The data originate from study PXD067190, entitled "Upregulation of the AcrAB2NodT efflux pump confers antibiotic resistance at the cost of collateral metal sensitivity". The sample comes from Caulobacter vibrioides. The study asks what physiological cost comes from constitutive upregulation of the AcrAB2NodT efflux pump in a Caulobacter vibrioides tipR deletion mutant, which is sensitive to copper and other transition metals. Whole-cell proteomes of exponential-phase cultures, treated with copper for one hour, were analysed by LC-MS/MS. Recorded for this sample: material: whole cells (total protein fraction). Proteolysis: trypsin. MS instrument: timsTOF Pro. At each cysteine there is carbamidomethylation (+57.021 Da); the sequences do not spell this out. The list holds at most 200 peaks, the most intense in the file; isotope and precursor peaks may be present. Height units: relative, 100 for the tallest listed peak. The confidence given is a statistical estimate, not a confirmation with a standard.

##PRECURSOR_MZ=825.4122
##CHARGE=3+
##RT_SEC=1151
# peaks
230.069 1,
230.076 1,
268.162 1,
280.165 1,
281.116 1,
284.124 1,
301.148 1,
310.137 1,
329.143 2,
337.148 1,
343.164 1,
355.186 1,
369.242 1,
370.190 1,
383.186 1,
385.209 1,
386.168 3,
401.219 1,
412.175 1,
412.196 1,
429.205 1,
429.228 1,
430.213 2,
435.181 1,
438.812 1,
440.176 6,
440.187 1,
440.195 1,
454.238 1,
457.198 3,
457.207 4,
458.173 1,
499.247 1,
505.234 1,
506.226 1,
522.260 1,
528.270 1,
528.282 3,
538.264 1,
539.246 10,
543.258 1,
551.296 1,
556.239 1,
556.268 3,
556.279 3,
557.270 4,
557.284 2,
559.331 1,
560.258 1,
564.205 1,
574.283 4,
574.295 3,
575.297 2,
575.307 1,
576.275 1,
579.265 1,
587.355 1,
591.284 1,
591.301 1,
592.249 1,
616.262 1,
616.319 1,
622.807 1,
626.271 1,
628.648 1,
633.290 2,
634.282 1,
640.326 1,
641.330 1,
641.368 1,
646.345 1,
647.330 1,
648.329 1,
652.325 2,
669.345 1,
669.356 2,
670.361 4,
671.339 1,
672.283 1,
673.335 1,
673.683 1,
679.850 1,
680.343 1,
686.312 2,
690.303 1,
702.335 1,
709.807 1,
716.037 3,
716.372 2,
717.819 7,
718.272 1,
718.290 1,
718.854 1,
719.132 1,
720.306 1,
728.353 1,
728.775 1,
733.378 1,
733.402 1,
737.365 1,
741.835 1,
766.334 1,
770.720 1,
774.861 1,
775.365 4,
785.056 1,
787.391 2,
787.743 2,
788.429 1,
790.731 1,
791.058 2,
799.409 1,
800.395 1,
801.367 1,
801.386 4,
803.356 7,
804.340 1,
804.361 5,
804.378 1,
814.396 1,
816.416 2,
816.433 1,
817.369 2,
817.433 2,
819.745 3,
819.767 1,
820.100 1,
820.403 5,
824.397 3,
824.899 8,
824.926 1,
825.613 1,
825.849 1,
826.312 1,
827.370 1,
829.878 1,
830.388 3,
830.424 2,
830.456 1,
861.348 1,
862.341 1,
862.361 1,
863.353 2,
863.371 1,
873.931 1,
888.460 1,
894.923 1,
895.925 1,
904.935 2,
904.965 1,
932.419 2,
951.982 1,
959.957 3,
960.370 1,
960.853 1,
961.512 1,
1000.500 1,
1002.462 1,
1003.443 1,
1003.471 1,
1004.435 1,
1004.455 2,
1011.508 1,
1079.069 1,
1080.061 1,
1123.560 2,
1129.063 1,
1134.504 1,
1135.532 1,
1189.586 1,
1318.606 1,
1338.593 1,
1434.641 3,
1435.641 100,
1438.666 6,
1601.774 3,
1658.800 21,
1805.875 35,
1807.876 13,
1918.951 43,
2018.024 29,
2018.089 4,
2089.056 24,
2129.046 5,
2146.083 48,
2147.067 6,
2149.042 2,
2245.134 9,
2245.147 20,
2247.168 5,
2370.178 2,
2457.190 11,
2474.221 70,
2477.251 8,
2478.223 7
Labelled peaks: 559.33 [y4], 280.17 [y4++], 551.30 [y9++], 679.85 [y11++], 737.37 [y12++], 1601.77 [y13], 801.39 [y13++], 1658.80 [y14], 1805.88 [y15], 1918.95 [y16], 2018.02 [y17], 2089.06 [y18], 2146.08 [y19], 2245.15 [y20], 230.08 [b2], 329.14 [b3], 386.17 [b4], 457.21 [b5], 556.27 [b6], 669.36 [b7], 816.43 [b8], 671.34 [y11-NH3++], 728.35 [y12-H2O++], 894.92 [y15-NH3++], 1000.50 [y17-H2O++], 2129.05 [y19-NH3], 440.18 [b5-NH3], 538.26 [b6-H2O], 539.25 [b6-NH3], 652.33 [b7-NH3], 799.41 [b8-NH3], 301.15 [a3], 429.21 [a5], 788.43 [a8], 819.75 [p-NH3+++], 2474.22 [p]
Shortlist:
  DNVGAVIFGQDQEIKEGDEVRR - 0.90
Theoretical neutral mass: 2473.2197 Da | Bond coverage: 12 of 21 | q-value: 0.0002 | Protein: ATP synthase subunit alpha (atpA, Q9A2V7) | Location: 70-91 | Protein's organism: Caulobacter vibrioides | Neutral mass: 2473.215 Da | Residues the ladder does not order: D1-N2, Q12-E13, I14-D18, E19-R22
Probable co-eluting peptide: VIPGFMAQGGDPSGTGR (2+, m/z 823.90): 574.30 [y6], 716.37 [b7], 803.36 [y9], 1002.46 [y11], 1434.64 [y15]